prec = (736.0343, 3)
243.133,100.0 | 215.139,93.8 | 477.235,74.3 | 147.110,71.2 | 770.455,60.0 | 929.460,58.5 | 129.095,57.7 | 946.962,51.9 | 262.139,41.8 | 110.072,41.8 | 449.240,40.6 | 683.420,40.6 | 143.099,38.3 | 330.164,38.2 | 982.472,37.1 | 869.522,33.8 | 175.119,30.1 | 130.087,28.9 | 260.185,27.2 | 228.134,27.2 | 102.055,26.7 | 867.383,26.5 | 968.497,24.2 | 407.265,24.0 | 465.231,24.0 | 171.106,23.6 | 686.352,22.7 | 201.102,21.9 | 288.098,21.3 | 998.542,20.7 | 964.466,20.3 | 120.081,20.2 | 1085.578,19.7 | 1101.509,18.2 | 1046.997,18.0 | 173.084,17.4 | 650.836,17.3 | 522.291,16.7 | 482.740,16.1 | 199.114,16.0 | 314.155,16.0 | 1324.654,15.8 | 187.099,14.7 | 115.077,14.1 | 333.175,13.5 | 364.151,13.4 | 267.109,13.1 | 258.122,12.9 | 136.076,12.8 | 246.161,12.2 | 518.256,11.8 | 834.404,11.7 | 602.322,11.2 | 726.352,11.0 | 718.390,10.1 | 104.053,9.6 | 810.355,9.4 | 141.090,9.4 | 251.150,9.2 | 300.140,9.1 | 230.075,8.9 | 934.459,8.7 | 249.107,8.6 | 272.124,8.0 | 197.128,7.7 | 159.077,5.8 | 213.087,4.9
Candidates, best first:
1. LEAPEEHKELTPEEQLADK (probable)
Modifications: none | Molecular formula: C95H152N24O36 | Calculated mass: 2205.0801 Da | Mass error: +0.4 ppm | Share of listed intensity explained: 37% | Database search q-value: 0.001
Labelled peaks:
243.133: b2
215.139: a2
147.110: y1
929.460: y8
946.962: y16^2+
262.139: y2
110.072: imm H
982.472: y17^2+
130.087: y1-17
102.055: imm E
465.231: y8^2+
964.466: b17-17^2+
1046.997: y18^2+
333.175: y3
934.459: b8

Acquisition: Biological source: Gallus gallus. Spleen homogenized in SDS buffer, FASP digestion with trypsin/LysC after TCEP reduction and MMTS alkylation; nanoAcquity UPLC RP-18 160 min gradient, Q Exactive, data-dependent top-12 MS/MS, label-free quantification. Sample conditions: strain: specific-pathogen-free White Leghorn; material: spleen; time: 4 days post-infection. Proteins were digested with trypsin. The experiment used Q Exactive as its mass spectrometer.